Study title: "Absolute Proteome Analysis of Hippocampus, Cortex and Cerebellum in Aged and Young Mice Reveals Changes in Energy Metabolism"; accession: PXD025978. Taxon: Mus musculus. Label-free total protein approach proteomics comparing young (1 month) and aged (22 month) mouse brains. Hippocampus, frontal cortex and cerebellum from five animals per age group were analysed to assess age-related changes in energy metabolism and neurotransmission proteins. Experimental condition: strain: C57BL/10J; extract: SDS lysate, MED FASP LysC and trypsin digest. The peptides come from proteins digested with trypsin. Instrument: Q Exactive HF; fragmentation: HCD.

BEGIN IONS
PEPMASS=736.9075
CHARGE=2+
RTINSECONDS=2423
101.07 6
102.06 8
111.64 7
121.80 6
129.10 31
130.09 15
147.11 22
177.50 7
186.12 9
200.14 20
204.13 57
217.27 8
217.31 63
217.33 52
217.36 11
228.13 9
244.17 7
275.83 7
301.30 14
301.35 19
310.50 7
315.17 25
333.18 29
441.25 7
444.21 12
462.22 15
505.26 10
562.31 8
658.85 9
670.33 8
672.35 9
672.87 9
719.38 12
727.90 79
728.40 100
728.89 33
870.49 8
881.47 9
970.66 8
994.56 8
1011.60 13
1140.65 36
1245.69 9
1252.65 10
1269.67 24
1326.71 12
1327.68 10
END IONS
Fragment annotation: y1 +K 147.11, y2 +G 204.13, y3 +E 333.18, y4 +E 462.22, y11 1245.69, y12(2+) +V 672.87, b2 +QV 228.13, b9 1011.60, b10 +E 1140.65, b11 +E 1269.67, b12 +G 1326.71, y1-H2O 129.10, y1-NH3 130.09, y2-H2O 186.12, y3-H2O 315.17, y4-H2O 444.21, b8-NH3 881.47, b8-NH3(2+) 441.25, b9-NH3 994.56, b10-NH3(2+) 562.31, b11-NH3 1252.65, a1 101.07, a2 200.14, parent-H2O(2+) 727.90, parent-NH3(2+) 728.40, E immonium 102.06
Sequences that fit:
1. QVLSRVNTLEEGK: 99%
Formula: C62H109N19O22
Monoisotopic mass: 1471.7995 Da
Precursor mass error: +0.7 ppm
Bonds covered: 6 of 12
Protein match: Neuronal pentraxin-1 (Nptx1, Q62443)
Residues: 176-188
Protein's organism: Mus musculus
Measured neutral mass: 1471.800 Da
Order not shown by the fragments: L3-L9